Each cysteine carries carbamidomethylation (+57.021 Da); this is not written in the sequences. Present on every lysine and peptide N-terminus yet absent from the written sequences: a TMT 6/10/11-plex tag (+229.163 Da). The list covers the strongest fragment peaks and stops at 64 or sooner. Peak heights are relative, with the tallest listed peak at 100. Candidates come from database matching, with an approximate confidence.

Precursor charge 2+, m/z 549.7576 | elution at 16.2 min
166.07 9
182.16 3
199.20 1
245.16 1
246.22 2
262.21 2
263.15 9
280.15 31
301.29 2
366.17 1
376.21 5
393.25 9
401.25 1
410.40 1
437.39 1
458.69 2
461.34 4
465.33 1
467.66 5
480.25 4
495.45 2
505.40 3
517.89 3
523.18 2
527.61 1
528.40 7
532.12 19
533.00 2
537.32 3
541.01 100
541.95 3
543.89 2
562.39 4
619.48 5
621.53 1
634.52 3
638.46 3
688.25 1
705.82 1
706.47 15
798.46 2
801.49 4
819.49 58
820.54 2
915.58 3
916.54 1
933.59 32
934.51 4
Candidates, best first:
1) ACTGSLNM[Oxidation] 99%
Mods: oxidation on M8
Calculated monoisotopic mass: 1097.5048 Da
Backbone bonds with an ion: 6 of 7
Protein: PDZ and LIM domain protein 5 (Pdlim5, Q8CI51)
Protein positions: 72-79
Residues whose order the peaks leave open: A1-C2
Peaks accounted for: 166.07 is y1, 280.15 is y2, 393.25 is y3, 480.25 is y4, 537.32 is y5, 638.46 is y6, 461.34 is b2, 562.39 is b3, 619.48 is b4, 706.47 is b5, 819.49 is b6, 933.59 is b7, 263.15 is y2-NH3, 376.21 is y3-NH3, 801.49 is b6-H2O, 915.58 is b7-H2O, 541.01 is parent-H2O^2+, 820.54 is b6 M+1, 934.51 is b7 M+1

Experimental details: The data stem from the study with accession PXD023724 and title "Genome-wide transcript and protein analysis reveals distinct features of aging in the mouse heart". organism=Mus musculus. Cross-sectional aging study of hearts from genetically diverse Diversity Outbred mice at 6, 12 and 18 months of age, combining transcriptome and TMT proteome data to find age-related changes and genetic loci modulating them. Ten mice of mixed age and sex were labelled per TMT 10-plex batch, and each batch was fractionated. Experimental condition: strain: Diversity Outbred; material: heart; mixed in run: 10 mice of ages 6, 12 and 18 months, both sexes. Digestion was done with trypsin. The fragmentation method was CID, and the measurements were made on Orbitrap Fusion. The fragment scans are low resolution (about ±0.5 m/z).